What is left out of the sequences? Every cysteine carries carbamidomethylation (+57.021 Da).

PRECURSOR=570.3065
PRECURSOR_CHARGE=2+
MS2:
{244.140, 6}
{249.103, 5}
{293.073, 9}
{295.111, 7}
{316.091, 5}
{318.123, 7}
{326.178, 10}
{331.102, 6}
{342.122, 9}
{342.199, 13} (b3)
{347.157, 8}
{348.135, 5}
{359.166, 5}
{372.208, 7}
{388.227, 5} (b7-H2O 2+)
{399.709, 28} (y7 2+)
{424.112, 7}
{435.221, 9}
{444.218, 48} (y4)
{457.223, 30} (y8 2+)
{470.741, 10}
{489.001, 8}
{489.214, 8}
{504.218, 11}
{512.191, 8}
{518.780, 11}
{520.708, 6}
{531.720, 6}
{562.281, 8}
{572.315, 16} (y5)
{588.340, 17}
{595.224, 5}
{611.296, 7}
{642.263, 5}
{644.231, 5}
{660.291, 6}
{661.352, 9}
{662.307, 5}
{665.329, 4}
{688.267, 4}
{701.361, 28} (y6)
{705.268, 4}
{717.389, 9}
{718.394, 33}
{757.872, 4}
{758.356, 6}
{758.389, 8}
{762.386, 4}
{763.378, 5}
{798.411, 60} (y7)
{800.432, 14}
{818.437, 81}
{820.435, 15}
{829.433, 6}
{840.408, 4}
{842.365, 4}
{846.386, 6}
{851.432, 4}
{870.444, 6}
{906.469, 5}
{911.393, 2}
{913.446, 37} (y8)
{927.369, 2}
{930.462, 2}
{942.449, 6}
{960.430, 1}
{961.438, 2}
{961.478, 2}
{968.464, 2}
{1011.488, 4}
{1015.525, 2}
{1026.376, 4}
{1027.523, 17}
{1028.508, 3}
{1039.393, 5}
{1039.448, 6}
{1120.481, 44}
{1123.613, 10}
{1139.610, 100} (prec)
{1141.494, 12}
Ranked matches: {"LLDPEKPGN(+0.98)R": "85%"}
Formula: C49H82N14O17
Protein: Extracellular sulfatase Sulf-1 (SULF1, Q8IWU6)
Protein positions: 388-397
Organism: Homo sapiens
Order not shown by the fragments: P7-R10

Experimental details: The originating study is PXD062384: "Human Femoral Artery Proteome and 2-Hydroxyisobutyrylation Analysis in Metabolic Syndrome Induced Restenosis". Organism of origin: Homo sapiens. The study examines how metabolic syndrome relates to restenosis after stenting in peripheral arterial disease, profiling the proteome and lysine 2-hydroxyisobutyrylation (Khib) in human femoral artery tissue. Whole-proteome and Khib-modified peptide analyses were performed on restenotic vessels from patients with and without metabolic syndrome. Protease: trypsin. MS instrument: timsTOF Pro. Note that fragments of known charge are reported as if singly charged.